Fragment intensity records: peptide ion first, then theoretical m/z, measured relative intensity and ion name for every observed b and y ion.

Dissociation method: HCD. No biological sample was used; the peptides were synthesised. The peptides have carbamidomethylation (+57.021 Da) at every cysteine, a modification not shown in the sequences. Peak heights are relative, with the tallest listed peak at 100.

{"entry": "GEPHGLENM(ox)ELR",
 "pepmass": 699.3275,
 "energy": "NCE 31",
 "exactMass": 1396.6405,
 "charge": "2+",
 "ions": [[606.2955, 100, "y10^2"], [977.4720, 76, "y8"], [557.7691, 48, "y9^2"], [288.2030, 20, "y2"], [421.1830, 14, "b4"], [1114.5310, 14, "y9"], [175.1190, 13, "y1"], [807.3665, 13, "y6"], [920.4506, 10, "y7"], [1211.5837, 9, "y10"], [678.3239, 8, "y5"], [187.0713, 6, "b2"], [591.2885, 6, "b6"], [284.1241, 5, "b3"], [478.2045, 5, "b5"], [720.3311, 3, "b7"], [1110.4520, 3, "b10"]]}

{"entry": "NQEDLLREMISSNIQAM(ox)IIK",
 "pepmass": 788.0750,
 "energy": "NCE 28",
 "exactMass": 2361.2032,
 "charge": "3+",
 "ions": [[1060.5581, 100, "y18^2"], [719.4120, 89, "y6"], [1120.6030, 74, "y10"], [243.1088, 63, "b2"], [499.7487, 47, "b8^2"], [996.0369, 47, "y17^2"], [1129.5306, 47, "b9"], [832.4961, 37, "y7"], [147.1128, 32, "y1"], [591.3535, 32, "y5"], [565.2690, 26, "b9^2"], [946.5390, 26, "y8"], [998.4902, 26, "b8"], [1033.5710, 26, "y9"], [1242.6147, 26, "b10"], [260.1969, 21, "y2"], [621.8110, 21, "b10^2"], [881.9813, 21, "y15^2"], [938.5234, 21, "y16^2"], [1052.0140, 21, "b18^2"], [665.3270, 16, "b11^2"], [822.4065, 16, "b14^2"], [825.4393, 16, "y14^2"], [1233.6871, 16, "y11"], [372.1514, 11, "b3"], [373.2809, 11, "y3"], [487.1783, 5, "b4"], [520.3163, 5, "y4"], [765.8645, 5, "b13^2"]]}

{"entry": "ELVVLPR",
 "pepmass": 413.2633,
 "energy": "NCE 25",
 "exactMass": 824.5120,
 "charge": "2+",
 "ions": [[484.3242, 100, "y4"], [385.2558, 78, "y3"], [583.3926, 68, "y5"], [272.1717, 34, "y2"], [243.1339, 27, "b2"], [292.2000, 11, "y5^2"], [342.2024, 6, "b3"], [175.1190, 4, "y1"], [242.6657, 4, "y4^2"], [696.4767, 1, "y6"]]}

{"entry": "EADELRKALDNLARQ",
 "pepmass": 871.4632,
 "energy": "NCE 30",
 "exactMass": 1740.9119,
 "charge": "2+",
 "ions": [[601.3416, 100, "y5"], [713.9099, 78, "y12^2"], [649.3886, 50, "y11^2"], [798.4286, 44, "b14^2"], [147.0764, 39, "y1"], [806.9419, 22, "y14^2"], [829.4526, 17, "y7"], [316.1139, 11, "b3"], [445.1565, 11, "b4"], [716.3686, 11, "y6"], [842.4366, 11, "b7"], [374.2146, 6, "y3"], [771.4233, 6, "y13^2"]]}

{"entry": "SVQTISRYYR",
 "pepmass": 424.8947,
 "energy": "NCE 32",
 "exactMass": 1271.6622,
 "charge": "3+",
 "ions": [[543.7881, 100, "y8^2"], [479.7589, 35, "y7^2"], [175.1190, 26, "y1"], [187.1077, 11, "b2"], [429.2350, 10, "y6^2"], [372.6930, 9, "y5^2"], [501.2456, 7, "y3"], [593.3224, 5, "y9^2"], [338.1823, 3, "y2"], [329.1770, 2, "y4^2"], [529.2980, 2, "b5"], [315.1663, 1, "b3"], [657.3467, 1, "y4"], [744.3787, 1, "y5"]]}

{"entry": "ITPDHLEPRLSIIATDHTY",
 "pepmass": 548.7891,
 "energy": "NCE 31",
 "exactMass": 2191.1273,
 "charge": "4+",
 "ions": [[660.0058, 100, "y17^3"], [215.1390, 68, "b2"], [589.3126, 52, "y15^3"], [693.8724, 32, "y12^2"], [693.6884, 26, "y18^3"], [462.9174, 14, "y12^3"], [758.3937, 11, "y13^2"], [627.6549, 9, "y16^3"], [564.2776, 7, "b5"], [645.3461, 7, "y11^2"], [814.9358, 6, "y14^2"], [637.3425, 5, "b17^3"], [806.4043, 5, "b7"], [883.4652, 4, "y15^2"], [677.3617, 3, "b6"], [427.2187, 2, "b4"], [530.2827, 2, "b9^2"], [903.4570, 2, "b8"], [1386.7375, 2, "y12"], [282.6425, 1, "b5^2"], [403.7058, 1, "b7^2"], [452.2322, 1, "b8^2"]]}

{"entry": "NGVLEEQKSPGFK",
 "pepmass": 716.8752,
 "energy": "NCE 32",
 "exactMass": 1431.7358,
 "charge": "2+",
 "ions": [[271.1401, 100, "b3"], [1162.6102, 66, "y10"], [172.0717, 65, "b2"], [448.2554, 65, "y4"], [1049.5262, 48, "y9"], [535.2875, 38, "y5"], [920.4836, 30, "y8"], [581.8088, 27, "y10^2"], [663.3824, 17, "y6"], [147.1128, 15, "y1"], [791.4410, 14, "y7"], [659.8537, 13, "y12^2"], [985.4949, 10, "b9"], [384.2242, 9, "b4"], [631.3430, 9, "y11^2"], [294.1812, 8, "y2"], [525.2667, 7, "y9^2"], [351.2027, 5, "y3"], [513.2667, 4, "b5"], [1139.5691, 4, "b11"], [460.7455, 3, "y8^2"], [1261.6787, 3, "y11"], [1286.6376, 3, "b12"], [642.3093, 2, "b6"], [770.3679, 2, "b7"]]}

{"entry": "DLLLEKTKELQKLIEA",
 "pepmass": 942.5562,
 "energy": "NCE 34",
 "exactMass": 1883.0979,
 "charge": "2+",
 "ions": [[342.2024, 100, "b3"], [229.1183, 94, "b2"], [776.9691, 56, "b13^2"], [833.5111, 31, "b14^2"], [720.4271, 28, "b12^2"], [455.2864, 20, "b4"], [573.3607, 13, "y5"], [813.4716, 12, "b7"], [898.0324, 12, "b15^2"], [584.3290, 10, "b5"], [1183.6932, 9, "b10"], [1311.7518, 7, "b11"], [1070.6093, 6, "b9"], [712.4240, 5, "b6"], [1071.6409, 5, "y9"], [219.0975, 4, "y2"], [332.1816, 4, "y3"], [472.2766, 4, "y8^2"], [656.3796, 4, "b11^2"], [701.4192, 4, "y6"], [941.5666, 4, "b8"], [1172.6885, 4, "y10"], [1300.7834, 4, "y11"], [771.9587, 3, "y13^2"], [828.5007, 3, "y14^2"], [650.8954, 2, "y11^2"], [715.4167, 2, "y12^2"], [885.0428, 2, "y15^2"], [943.5459, 2, "y8"], [1429.8260, 2, "y12"], [445.2657, 1, "y4"], [535.8082, 1, "b9^2"]]}

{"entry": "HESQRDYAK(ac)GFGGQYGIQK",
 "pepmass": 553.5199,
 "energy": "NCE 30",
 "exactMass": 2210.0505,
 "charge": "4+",
 "ions": [[607.7811, 100, "b10^2"], [445.2769, 23, "y4"], [579.2703, 23, "b9^2"], [850.4418, 22, "y8"], [738.3367, 19, "b13^2"], [681.3153, 18, "b11^2"], [709.8260, 17, "b12^2"], [608.3402, 16, "y5"], [147.1128, 15, "y1"], [802.3660, 15, "b14^2"], [405.5231, 13, "b10^3"], [793.4203, 12, "y7"], [987.4279, 11, "b8"], [494.2176, 10, "b8^2"], [275.1714, 9, "y2"], [267.1088, 8, "b2"], [912.4084, 6, "b16^2"], [458.6990, 5, "b7^2"], [736.3988, 5, "y6"], [473.5531, 4, "b12^3"], [377.1674, 2, "b6^2"], [386.5160, 2, "b9^3"], [388.2554, 2, "y3"], [397.2138, 2, "y7^2"], [492.5602, 2, "b13^3"], [304.6738, 1, "y5^2"], [589.6009, 1, "b15^3"]]}

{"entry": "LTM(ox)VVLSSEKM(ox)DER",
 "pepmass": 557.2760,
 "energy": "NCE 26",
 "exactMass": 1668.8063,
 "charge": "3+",
 "ions": [[728.3445, 100, "y12^2"], [654.8268, 64, "y11^2"], [778.8683, 46, "y13^2"], [605.2926, 41, "y10^2"], [304.1616, 38, "y2"], [215.1390, 29, "b2"], [555.7584, 23, "y9^2"], [499.2164, 11, "y8^2"], [362.1744, 8, "b3"], [461.2428, 6, "b4"], [683.8333, 6, "b12^2"], [997.4255, 6, "y8"], [175.1190, 5, "y1"], [560.3112, 5, "b5"], [694.3188, 5, "y5"], [1110.5095, 5, "y9"], [1209.5780, 4, "y10"], [566.2239, 3, "y4"], [910.3935, 2, "y7"], [347.6631, 1, "y5^2"]]}